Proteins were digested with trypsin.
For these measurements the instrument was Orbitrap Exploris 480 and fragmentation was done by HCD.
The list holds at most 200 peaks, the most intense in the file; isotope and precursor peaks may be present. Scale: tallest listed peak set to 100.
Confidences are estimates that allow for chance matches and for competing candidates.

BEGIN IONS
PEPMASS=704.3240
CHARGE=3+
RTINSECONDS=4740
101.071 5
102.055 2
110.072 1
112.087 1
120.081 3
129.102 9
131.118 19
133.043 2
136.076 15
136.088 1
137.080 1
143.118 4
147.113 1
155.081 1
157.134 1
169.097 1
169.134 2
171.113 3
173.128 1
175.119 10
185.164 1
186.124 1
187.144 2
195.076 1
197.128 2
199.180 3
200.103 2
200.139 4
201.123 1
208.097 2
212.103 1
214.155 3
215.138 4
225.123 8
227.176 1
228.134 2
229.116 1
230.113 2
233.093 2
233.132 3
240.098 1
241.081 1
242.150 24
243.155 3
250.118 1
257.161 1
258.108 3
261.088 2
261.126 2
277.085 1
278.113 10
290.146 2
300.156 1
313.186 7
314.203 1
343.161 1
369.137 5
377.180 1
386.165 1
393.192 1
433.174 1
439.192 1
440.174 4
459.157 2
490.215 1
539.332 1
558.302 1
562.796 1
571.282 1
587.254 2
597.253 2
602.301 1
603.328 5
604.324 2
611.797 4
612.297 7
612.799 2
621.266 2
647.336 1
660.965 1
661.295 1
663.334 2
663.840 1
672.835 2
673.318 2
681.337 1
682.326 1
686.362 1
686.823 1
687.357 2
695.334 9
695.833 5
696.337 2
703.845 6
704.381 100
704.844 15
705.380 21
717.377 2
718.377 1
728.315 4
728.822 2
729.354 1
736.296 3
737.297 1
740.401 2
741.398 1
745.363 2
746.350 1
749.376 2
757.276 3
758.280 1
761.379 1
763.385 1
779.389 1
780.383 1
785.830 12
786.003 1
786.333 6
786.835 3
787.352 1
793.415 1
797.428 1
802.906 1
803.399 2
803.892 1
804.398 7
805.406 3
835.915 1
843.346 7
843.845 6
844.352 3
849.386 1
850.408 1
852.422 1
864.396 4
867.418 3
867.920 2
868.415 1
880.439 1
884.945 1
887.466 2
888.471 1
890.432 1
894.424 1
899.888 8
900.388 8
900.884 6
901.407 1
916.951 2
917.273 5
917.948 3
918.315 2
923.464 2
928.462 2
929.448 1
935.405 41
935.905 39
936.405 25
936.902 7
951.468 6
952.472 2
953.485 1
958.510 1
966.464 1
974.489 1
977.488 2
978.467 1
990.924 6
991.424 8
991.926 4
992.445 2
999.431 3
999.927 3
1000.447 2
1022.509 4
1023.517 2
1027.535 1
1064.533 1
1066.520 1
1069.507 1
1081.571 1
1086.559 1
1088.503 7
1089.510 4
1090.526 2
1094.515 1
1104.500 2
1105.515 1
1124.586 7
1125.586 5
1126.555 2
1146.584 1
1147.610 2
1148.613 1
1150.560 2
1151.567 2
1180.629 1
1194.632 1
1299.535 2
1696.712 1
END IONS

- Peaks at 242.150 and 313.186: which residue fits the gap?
  Here the gap is 71.036, a match for alanine (A) with its residue mass of 71.037.

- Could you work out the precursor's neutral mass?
  (m/z − 1.00728) × 3 = 2109.950 Da.

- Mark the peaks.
  175.119 = y1 | 290.146 = y2 | 757.276 = y5 | 459.157 = y6(2+) | 1299.535 = y10 | 728.315 = y11(2+) | 785.830 = y12(2+) | 843.346 = y13(2+) | 899.888 = y14(2+) | 935.405 = y15(2+) | 999.431 = y16(2+) | 242.150 = b2 | 313.186 = b3 | 1081.571 = b10 | 990.924 = y16-17(2+) | 225.123 = b2-17 | 1064.533 = b10-17 | 214.155 = a2 | 300.156 = internal-ALD | 101.071 = imm(Q) | 112.087 = imm(R-17) | 120.081 = imm(F) | 133.043 = imm(C(cam)) | 243.155 = b2 isotope | 728.822 = y11(2+) isotope | 758.280 = y5 isotope | 786.333 = y12(2+) isotope | 786.835 = y12(2+) 2nd isotope | 843.845 = y13(2+) isotope | 844.352 = y13(2+) 2nd isotope | 900.388 = y14(2+) isotope | 900.884 = y14(2+) 2nd isotope | 935.905 = y15(2+) isotope | 936.405 = y15(2+) 2nd isotope | 936.902 = y15(2+) 3rd isotope | 991.424 = y16-17(2+) isotope | 991.926 = y16-17(2+) 2nd isotope | 999.927 = y16(2+) isotope

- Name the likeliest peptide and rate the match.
  LQALDDRPTAIC(cam)C(cam)FC(cam)DR
Probability correct: 99%